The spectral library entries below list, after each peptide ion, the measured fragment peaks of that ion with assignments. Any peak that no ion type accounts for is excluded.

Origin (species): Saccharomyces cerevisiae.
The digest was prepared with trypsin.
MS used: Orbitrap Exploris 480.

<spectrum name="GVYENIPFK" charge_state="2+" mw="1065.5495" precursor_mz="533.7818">
<mzs>102.055 120.081 129.102 130.087 136.076 147.113 157.097 200.140 217.133 228.134 244.093 245.129 265.118 293.113 294.181 373.224 391.234 407.156 455.735 504.319 520.239 524.779 618.362 676.327 729.394 730.381 747.405 910.466</mzs>
<intensities>4 6 100 5 70 13 18 5 8 3 3 8 14 13 10 4 78 19 3 8 2 2 20 2 5 2 27 33</intensities>
<ann>"E immonium" "F immonium" "a2" "y1-NH3" "Y immonium" "y1" "b2" "internal NI-CO" "internal PF-CO" "internal NI" "internal EN" "internal PF" "internal YE-CO" "internal YE" "y2" "y3-H2O" "y3" "internal YEN" "y7++" "y4" "internal YENI" "p-H2O++" "y5" "b6" "y6-H2O" "y6-NH3" "y6" "y7"</ann>
</spectrum>
P(correct): 99%

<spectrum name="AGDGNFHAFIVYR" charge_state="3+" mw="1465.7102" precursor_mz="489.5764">
<mzs>101.071 110.071 120.081 129.066 136.076 172.072 173.056 175.119 230.078 235.146 244.093 263.139 285.134 287.100 437.253 453.253 550.334 612.323 669.835 689.827 697.405 698.352 768.439 905.498 1052.557</mzs>
<intensities>31 37 32 37 78 6 17 30 7 11 11 7 7 10 23 25 19 15 13 7 47 25 100 53 10</intensities>
<ann>"a2" "H immonium" "F immonium" "b2" "Y immonium" "internal GN" "internal GD" "y1" "internal GDG" "internal VY-CO" "b3" "internal VY" "internal FH" "internal DGN" "y3" "y7++" "y4" "y10++" "y11++" "y12-NH3++" "y5" "y12++" "y6" "y7" "y8"</ann>
</spectrum>
P(correct): 99%